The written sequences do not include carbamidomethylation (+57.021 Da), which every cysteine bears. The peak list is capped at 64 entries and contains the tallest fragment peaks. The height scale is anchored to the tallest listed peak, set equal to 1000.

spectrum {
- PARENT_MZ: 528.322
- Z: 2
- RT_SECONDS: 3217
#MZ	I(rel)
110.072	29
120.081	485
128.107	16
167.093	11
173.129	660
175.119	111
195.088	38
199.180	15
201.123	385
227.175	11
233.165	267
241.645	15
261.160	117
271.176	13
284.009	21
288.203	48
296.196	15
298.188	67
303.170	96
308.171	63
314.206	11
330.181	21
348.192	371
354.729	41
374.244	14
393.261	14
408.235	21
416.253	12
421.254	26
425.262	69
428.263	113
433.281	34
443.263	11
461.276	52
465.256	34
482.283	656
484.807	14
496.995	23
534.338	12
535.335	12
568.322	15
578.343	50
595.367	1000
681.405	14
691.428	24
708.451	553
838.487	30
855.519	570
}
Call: SLFILGHLR
Chance of being right: 99%
Chemical formula: C50H82N14O11
Matched intensity: 96%
Bond coverage: 8 of 8
Source protein: Probable helicase senataxin (SETX, Q7Z333)
Organism: Homo sapiens
What each peak is: 110.072 = imm(H) | 120.081 = imm(F) | 167.093 = int. GH-CO | 173.129 = a2 | 175.119 = y1 | 195.088 = int. GH | 199.180 = int. IL-CO | 201.123 = b2 | 227.175 = int. IL | 233.165 = int. LF-CO | 241.645 = y4 2+ | 261.160 = int. LF | 271.176 = y2-NH3 | 288.203 = y2 | 298.188 = y5 2+ | 308.171 = int. LGH | 330.181 = b3-H2O | 348.192 = b3 | 354.729 = y6 2+ | 374.244 = int. LFI | 408.235 = y3-NH3 | 421.254 = int. ILGH | 425.262 = y3 | 428.263 = y7 2+ | 433.281 = a4 | 443.263 = b4-H2O | 461.276 = b4 | 465.256 = y4-NH3 | 482.283 = y4 | 484.807 = y8 2+ | 578.343 = y5-NH3 | 595.367 = y5 | 691.428 = y6-NH3 | 708.451 = y6 | 838.487 = y7-NH3 | 855.519 = y7

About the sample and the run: Taxonomy: Homo sapiens. Which fragmentation method? HCD.